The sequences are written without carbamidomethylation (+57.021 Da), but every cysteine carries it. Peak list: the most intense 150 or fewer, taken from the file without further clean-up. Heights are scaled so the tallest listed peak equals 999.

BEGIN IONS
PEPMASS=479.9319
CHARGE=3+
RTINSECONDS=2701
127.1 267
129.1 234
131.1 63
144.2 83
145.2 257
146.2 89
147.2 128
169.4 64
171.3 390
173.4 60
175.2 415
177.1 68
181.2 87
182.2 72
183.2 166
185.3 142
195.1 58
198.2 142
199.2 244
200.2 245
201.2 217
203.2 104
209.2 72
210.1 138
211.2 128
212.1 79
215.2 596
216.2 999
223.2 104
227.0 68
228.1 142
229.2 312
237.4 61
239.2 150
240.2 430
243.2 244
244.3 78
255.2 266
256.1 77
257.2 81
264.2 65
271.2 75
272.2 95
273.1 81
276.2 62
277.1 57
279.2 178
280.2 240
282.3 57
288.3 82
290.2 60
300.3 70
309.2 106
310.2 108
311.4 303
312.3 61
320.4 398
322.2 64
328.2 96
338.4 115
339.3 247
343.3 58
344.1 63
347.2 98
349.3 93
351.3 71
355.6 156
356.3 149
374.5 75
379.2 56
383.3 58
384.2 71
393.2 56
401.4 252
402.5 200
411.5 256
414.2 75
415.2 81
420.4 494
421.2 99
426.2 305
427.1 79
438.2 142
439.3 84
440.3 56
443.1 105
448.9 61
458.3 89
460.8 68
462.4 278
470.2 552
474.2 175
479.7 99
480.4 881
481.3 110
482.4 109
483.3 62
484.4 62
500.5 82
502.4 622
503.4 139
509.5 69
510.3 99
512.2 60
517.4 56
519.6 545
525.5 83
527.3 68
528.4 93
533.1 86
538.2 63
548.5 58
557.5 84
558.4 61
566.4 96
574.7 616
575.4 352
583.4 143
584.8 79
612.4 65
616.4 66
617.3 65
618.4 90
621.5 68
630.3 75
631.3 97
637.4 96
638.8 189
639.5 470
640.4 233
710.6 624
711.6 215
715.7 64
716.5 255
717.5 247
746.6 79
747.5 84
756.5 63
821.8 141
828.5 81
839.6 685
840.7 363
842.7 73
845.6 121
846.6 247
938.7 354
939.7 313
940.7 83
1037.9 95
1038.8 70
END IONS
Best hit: GSQQVVEAHTLLR, probability 99%
Mods: none
Formula: C61H104N20O20
Precursor error: +0.2 ppm
Share of listed intensity explained: 30%
Cleavages seen: 9 of 12
Source protein: Phosphate acyltransferase (plsX, Q46578)
Position in protein: 202-214
Organism: Deinococcus radiodurans
Order not fixed by the main ion series: G1-S2, Q4-V5, T10-L11
Assigned peaks:
127.1  b2-H2O
145.2  b2
175.2  y1
255.2  b3-H2O
288.3  y2
320.4  y5^2
401.4  y3 or b4
420.4  y7^2
470.2  y8^2
474.2  p-H2O^3
484.4  y4-H2O
502.4  y4
503.4  y4+i
519.6  y9^2 or b10^2
583.4  y10^2
621.5  y5-H2O
639.5  y5
640.4  y5+i
710.6  y6
711.6  y6+i
839.6  y7
840.7  y7+i
938.7  y8

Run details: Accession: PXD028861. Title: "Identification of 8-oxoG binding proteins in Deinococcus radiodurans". Source species: Deinococcus radiodurans R1 = ATCC 13939 = DSM 20539. Experimental condition: strain: R1 (ATCC 13939); material: whole-cell lysate; genotype: wild type; treatment: 8-oxoG-modified RNA bait; medium: TGY; time: harvested at OD600 0.8; extract: RNA affinity pull-down eluate. Digestion: trypsin. Method used for fragmentation: HCD. MS2 resolution: low (0.5 m/z tolerance).